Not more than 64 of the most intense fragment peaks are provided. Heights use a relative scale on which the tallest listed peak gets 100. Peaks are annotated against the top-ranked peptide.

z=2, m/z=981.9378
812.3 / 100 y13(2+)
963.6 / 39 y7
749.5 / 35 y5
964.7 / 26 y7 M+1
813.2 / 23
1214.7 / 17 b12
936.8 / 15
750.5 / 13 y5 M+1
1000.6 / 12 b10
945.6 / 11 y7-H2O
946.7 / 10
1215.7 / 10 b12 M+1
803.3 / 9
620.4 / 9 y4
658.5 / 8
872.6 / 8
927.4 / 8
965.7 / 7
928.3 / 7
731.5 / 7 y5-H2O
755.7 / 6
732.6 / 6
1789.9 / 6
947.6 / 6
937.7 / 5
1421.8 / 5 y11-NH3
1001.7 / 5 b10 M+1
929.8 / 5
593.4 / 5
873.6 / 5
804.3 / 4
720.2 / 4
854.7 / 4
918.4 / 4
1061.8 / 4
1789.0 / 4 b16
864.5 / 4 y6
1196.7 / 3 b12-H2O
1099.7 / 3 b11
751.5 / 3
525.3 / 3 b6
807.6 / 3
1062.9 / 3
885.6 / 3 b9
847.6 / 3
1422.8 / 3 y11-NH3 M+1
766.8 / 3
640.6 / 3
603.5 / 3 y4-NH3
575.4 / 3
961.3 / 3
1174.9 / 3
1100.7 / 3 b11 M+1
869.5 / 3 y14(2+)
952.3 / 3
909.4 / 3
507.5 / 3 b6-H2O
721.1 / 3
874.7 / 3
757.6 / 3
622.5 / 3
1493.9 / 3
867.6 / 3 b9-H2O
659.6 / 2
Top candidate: AGPDLASC[+57.0215]LDVDEC[+57.0215]RER
ID confidence: 0.99
PTMs: carbamidomethylation on C8 and carbamidomethylation on C14; Theoretical neutral mass: 1961.8571 Da; Error: +2.0 ppm; Explained intensity: 61%; Protein match: Latent-transforming growth factor beta-binding protein 4 (LTBP4, Q8N2S1); Residues the ladder does not order: A1-P3, L5-A6, S7-L9, C14-E16

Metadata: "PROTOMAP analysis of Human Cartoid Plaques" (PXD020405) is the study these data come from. The material is from Homo sapiens. 100 µg protein extract separated on 10% SDS-PAGE; each lane cut into 22 bands, in-gel trypsin digestion; label-free LC-MS/MS on LTQ or LTQ Orbitrap Velos. Conditions of this sample: material: carotid atherosclerotic plaque tissue; clinical group: carotid atherosclerosis; method: SDS-PAGE in-gel tryptic digest, label-free LC-MS/MS; fraction: gel band 2. Cleaved with trypsin. Fragmented using CID. The fragment scans are low resolution (about ±0.5 m/z).